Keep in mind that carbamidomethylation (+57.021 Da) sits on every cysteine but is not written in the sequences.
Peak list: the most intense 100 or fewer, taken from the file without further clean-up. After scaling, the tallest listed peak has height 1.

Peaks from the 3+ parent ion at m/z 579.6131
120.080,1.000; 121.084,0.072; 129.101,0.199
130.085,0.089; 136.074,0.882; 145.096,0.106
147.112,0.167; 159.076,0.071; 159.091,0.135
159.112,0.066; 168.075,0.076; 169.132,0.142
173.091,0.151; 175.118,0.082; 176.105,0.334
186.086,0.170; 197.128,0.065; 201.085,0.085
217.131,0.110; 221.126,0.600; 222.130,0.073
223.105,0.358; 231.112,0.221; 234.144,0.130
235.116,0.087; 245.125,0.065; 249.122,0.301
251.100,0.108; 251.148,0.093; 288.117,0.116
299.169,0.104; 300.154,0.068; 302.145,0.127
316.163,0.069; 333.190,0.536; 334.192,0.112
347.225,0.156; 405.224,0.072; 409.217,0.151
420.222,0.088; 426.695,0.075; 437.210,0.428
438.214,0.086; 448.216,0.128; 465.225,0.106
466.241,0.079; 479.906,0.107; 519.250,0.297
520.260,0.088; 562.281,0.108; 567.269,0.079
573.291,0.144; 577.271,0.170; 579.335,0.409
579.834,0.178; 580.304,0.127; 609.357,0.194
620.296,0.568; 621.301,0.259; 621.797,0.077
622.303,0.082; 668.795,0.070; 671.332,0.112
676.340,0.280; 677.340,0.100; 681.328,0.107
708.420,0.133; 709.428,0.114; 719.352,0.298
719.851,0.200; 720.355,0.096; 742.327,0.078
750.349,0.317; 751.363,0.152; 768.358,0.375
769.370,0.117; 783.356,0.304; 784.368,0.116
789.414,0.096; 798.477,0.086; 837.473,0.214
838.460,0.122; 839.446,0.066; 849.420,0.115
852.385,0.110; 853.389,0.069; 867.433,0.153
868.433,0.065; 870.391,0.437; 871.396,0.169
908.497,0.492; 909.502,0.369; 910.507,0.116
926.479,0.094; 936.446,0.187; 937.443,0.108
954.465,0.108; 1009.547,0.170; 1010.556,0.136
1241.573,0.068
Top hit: ADLHPFSVSYTADWK (near certain, 99%)
Chemical formula: C81H113N19O24 | Precursor mass error: -1.8 ppm | Matched intensity: 52% | Bonds covered: 11 of 14
Identified fragments: 120.08 = immonium F, 121.08 = immonium F isotope, 129.10 = y1-H2O+, 130.09 = y1-NH3+, 136.07 = immonium Y, 145.10 = internal-TA-CO, 147.11 = y1+, 159.08 = a2+, 159.09 = immonium W, 173.09 = internal-TA, 217.13 = internal-PF-CO, 223.11 = internal-SY-CO, 235.12 = internal-HP, 245.13 = internal-PF, 251.10 = internal-SY, 251.15 = internal-LH, 288.12 = internal-TAD, 300.15 = b3+, 302.15 = y5-NH3++, 316.16 = y2-NH3+, 333.19 = y2+, 334.19 = y2+ isotope, 409.22 = a4+, 426.70 = y7-H2O++, 437.21 = b4+, 438.21 = b4+ isotope, 448.22 = y3+, 519.25 = y4+, 620.30 = y5+, 621.30 = y5+ isotope, 622.30 = y5+ 2nd isotope, 681.33 = b6+, 750.35 = b7-H2O+, 768.36 = b7+, 783.36 = y6+, 849.42 = b8-H2O+, 852.39 = y7-H2O+, 853.39 = y7-H2O+ isotope, 867.43 = b8+, 868.43 = b8+ isotope, 870.39 = y7+, 871.40 = y7+ isotope, 936.45 = b9-H2O+, 937.44 = b9-H2O+ isotope, 954.47 = b9+

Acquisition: Proteins were cut into peptides with trypsin. Acquisition details: instrument Orbitrap Exploris 480, fragmentation HCD.